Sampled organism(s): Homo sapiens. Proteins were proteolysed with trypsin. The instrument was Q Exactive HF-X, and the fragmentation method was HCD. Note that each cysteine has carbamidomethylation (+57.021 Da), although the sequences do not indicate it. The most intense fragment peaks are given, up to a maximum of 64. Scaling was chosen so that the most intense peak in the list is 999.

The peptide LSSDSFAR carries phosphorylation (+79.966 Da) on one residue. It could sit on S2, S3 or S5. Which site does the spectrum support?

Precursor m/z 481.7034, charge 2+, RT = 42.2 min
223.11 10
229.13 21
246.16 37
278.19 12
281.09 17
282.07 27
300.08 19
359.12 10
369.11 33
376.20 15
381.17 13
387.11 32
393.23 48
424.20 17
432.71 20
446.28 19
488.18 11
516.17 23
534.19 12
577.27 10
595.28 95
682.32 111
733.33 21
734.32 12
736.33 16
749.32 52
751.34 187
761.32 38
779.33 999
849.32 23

The site is S2: LS[Phospho]SDSFAR. Ion(s) b2 at 281.09 and y6 at 682.32: match for S2, no match for S3. Looking at b2 at 281.09, y5 at 595.28 and y6 at 682.32, the match is with S2, not with S5.

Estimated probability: 99%
Annotated peaks: 246.16 y2 +AR | 393.23 y3 +F | 595.28 y5 +DS | 682.32 y6 +S | 849.32 y7 +S[Phospho] | 281.09 b2 +LS[Phospho] | 229.13 y2-NH3 | 376.20 y3-NH3 | 577.27 y5-H2O | 751.34 y7-H3PO4 | 432.71 prec-H3PO4(2+)